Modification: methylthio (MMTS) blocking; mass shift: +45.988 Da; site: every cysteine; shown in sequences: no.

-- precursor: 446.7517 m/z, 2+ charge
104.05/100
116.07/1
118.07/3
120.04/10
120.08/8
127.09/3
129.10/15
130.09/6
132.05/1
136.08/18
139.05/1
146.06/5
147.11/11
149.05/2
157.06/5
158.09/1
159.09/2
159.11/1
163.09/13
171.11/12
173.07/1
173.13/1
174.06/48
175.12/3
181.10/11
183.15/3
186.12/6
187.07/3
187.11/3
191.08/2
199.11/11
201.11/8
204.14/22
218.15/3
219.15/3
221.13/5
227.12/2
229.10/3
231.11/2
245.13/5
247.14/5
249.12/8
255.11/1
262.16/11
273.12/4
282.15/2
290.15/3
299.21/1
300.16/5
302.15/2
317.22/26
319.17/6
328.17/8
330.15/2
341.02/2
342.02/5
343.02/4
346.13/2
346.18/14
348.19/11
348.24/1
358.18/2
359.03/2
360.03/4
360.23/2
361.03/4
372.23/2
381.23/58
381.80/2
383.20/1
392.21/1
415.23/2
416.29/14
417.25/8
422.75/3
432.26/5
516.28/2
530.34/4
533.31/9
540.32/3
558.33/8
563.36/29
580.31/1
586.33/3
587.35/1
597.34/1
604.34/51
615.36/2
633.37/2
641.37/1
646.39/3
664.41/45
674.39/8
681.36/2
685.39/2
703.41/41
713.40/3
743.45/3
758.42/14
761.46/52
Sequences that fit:
1. MPTFVLGK: 0.99
Modifications: none
Precursor error: +0.0 ppm
Protein: Thioredoxin-3, mitochondrial (TRX3, P25372)
Location: 97-104
Organism: Saccharomyces cerevisiae
Peptide ends: one end was not made by the enzyme
Residues the ladder does not order: none
Peak assignments: 104.05 [Imm-M] | 120.08 [Imm-F] | 129.10 [y(1)-H2O] | 130.09 [y(1)-NH3] | 147.11 [y(1)] | 171.11 [internal LG] | 181.10 [internal PT-H2O] | 186.12 [y(2)-H2O] | 187.11 [y(2)-NH3] | 199.11 [internal PT] | 201.11 [a(2)] | 204.14 [y(2)] | 219.15 [internal FV-CO] | 221.13 [internal TF-CO] | 229.10 [b(2)] | 231.11 [internal TF-H2O] | 247.14 [internal FV] | 249.12 [internal TF] | 299.21 [y(3)-H2O] | 317.22 [y(3)] | 328.17 [internal PTF-H2O] | 330.15 [b(3)] | 346.18 [internal PTF] | 348.19 [internal TFV] | 360.23 [internal FVL] | 372.23 [y(7)-H2O++] | 381.23 [y(7)++] | 416.29 [y(4)] | 558.33 [internal PTFVL] | 563.36 [y(5)] | 615.36 [internal PTFVLG] | 646.39 [y(6)-H2O] | 664.41 [y(6)] | 743.45 [y(7)-H2O] | 761.46 [y(7)]

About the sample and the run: Sampled organism(s): Saccharomyces cerevisiae. The protein sample was treated with trypsin for digestion.